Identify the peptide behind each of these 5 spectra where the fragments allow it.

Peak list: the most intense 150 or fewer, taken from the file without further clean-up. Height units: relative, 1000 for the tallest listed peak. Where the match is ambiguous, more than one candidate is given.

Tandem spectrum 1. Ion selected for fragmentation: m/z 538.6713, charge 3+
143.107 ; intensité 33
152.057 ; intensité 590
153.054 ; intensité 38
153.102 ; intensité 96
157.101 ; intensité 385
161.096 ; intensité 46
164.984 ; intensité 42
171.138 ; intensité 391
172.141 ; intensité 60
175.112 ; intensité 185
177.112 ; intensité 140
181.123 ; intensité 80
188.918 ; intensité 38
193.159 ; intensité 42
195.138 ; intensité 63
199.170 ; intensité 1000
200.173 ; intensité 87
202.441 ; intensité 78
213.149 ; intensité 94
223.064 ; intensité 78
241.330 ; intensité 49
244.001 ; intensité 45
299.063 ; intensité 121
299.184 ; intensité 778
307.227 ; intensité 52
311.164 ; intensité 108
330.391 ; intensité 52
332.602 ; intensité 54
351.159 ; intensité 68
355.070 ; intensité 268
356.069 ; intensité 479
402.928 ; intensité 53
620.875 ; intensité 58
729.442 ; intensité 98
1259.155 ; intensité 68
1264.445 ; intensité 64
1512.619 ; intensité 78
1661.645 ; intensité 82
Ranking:
1) LYKPILWRGLKAR, 60%
Peak assignments: 620.875 [b10++]

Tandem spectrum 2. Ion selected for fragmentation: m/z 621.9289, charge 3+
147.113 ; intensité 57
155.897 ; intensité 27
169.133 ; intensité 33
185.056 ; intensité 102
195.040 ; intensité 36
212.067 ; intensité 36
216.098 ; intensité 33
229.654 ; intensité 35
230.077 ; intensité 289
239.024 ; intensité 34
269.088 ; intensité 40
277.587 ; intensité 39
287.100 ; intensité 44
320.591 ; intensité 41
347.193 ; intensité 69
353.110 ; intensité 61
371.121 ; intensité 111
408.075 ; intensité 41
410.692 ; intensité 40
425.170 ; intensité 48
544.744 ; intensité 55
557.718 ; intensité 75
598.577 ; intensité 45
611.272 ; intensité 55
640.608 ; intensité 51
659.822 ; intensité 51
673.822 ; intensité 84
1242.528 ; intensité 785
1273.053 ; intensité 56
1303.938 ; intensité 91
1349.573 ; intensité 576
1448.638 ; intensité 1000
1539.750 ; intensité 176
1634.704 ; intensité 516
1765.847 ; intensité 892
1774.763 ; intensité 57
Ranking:
1) DNGEVEDQEEKEDAEK, 90%
Modified residues: none
Calculated mass: 1862.7654 Da
Bond coverage: 6 of 15
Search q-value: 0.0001
Peak assignments: 147.113 [y1+ +K] | 347.193 [y3+ +AE] | 1349.573 [y11+] | 1448.638 [y12+ +V] | 1634.704 [y14+ +GE] | 230.077 [b2+ +DN] | 287.100 [b3+ +G] | 544.744 [y9-NH3++] | 212.067 [b2-H2O+] | 269.088 [b3-H2O+]

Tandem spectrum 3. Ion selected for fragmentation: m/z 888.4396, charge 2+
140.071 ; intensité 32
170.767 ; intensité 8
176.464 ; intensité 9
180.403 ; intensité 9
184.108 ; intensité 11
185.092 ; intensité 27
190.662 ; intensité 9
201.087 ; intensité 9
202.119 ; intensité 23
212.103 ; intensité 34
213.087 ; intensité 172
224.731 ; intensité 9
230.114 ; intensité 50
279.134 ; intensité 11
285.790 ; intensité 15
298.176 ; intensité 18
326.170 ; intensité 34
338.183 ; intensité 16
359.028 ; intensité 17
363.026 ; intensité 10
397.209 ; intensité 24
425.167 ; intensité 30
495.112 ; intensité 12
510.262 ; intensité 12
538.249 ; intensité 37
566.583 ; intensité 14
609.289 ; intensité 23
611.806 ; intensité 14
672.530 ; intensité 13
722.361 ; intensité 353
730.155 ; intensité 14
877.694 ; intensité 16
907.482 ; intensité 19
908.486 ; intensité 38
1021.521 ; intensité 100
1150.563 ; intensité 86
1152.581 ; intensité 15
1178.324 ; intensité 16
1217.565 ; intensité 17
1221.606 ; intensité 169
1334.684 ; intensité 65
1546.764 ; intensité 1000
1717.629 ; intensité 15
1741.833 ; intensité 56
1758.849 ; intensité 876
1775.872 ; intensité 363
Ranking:
1) QTPDLAENGKPWTYR, 99%
Modified residues: none
Calculated mass: 1774.8638 Da
Bond coverage: 8 of 14
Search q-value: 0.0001
Peak assignments: 338.183 [y2+ +YR] | 722.361 [y5+ +PWT] | 907.482 [y7+ +GK] | 1021.521 [y8+ +N] | 1150.563 [y9+ +E] | 1221.606 [y10+ +A] | 1334.684 [y11+ +L] | 1546.764 [y13+ +PD] | 230.114 [b2+ +QT] | 212.103 [b2-H2O+] | 213.087 [b2-NH3+] | 425.167 [b4-NH3+] | 538.249 [b5-NH3+] | 609.289 [b6-NH3+] | 202.119 [a2+] | 1775.872 [prec+] | 201.087 [internal AE] | 326.170 [internal PDL] | 397.209 [internal PDLA]

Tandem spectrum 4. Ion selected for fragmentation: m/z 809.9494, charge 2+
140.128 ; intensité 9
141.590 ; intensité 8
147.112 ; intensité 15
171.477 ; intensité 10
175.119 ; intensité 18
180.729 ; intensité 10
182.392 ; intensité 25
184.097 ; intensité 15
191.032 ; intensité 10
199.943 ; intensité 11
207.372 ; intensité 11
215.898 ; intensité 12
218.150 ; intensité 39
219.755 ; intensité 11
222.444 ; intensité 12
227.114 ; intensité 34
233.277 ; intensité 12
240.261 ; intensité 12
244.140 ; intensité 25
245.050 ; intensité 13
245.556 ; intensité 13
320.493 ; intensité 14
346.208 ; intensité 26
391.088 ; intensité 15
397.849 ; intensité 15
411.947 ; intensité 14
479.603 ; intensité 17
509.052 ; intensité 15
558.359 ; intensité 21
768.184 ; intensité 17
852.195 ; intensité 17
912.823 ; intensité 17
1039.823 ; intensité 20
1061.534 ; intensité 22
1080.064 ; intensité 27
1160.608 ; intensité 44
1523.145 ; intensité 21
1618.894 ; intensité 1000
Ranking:
1) SRPPPINSPDVLQAK, 90%
Modified residues: none
Calculated mass: 1617.8839 Da
Bond coverage: 6 of 14
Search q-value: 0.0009
Peak assignments: 147.112 [y1+ +K] | 218.150 [y2+ +A] | 346.208 [y3+ +Q] | 558.359 [y5+ +VL] | 244.140 [b2+ +SR] | 1061.534 [b10+] | 1160.608 [b11+ +V] | 227.114 [b2-NH3+] | 1618.894 [prec+]

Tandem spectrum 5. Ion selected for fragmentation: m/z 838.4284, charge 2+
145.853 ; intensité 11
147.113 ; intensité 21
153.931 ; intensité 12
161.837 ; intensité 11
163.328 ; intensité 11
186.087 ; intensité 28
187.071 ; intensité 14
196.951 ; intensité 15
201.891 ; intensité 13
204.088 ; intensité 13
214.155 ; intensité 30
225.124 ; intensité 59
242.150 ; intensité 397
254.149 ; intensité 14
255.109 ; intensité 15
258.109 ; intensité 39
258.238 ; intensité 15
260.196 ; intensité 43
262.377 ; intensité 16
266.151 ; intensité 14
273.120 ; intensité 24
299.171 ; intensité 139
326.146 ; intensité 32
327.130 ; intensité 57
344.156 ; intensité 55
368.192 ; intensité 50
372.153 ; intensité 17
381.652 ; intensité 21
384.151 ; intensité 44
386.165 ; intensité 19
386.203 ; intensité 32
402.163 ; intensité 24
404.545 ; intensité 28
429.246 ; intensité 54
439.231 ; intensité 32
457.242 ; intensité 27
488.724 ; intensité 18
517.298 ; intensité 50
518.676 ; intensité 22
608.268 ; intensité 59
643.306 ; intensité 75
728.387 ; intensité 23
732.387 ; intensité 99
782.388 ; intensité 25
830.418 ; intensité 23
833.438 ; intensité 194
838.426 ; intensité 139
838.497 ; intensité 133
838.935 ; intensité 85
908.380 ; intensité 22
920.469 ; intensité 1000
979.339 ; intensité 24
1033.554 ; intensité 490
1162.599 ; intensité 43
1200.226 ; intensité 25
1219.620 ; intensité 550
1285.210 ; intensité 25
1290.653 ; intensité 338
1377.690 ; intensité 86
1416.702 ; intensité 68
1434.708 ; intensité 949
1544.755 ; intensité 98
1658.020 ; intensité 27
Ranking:
1) IQGSAGEISTSQEQLK, 99%
Modified residues: none
Calculated mass: 1674.8424 Da
Bond coverage: 12 of 15
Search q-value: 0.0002
Peak assignments: 147.113 [y1+ +K] | 260.196 [y2+ +L] | 517.298 [y4+ +EQ] | 732.387 [y6+ +SQ] | 833.438 [y7+ +T] | 920.469 [y8+ +S] | 1033.554 [y9+ +I] | 1162.599 [y10+ +E] | 1219.620 [y11+ +G] | 1290.653 [y12+ +A] | 1377.690 [y13+ +S] | 1434.708 [y14+ +G] | 242.150 [b2+ +IQ] | 299.171 [b3+ +G] | 386.203 [b4+ +S] | 457.242 [b5+ +A] | 643.306 [b7+ +GE] | 1416.702 [y14-H2O+] | 1544.755 [y15-H2O+] | 225.124 [b2-NH3+] | 368.192 [b4-H2O+] | 439.231 [b5-H2O+] | 214.155 [a2+] | 429.246 [a5+] | 838.426 [prec++] | 186.087 [internal QG] | 187.071 [internal GE] | 255.109 [internal QGS-H2O] | 258.109 [internal QE] | 273.120 [internal QGS] | 344.156 [internal QGSA] | 386.165 [internal QEQ] | 838.935 [prec++ iso1]

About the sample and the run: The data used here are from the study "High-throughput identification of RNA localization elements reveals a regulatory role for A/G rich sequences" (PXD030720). Sample source (organism): Mus musculus. The proteins underwent trypsin digestion. Spectra were acquired on Q Exactive HF. Peaks come from MaxQuant's processed lists, in which most multiply charged fragments are given as 1+.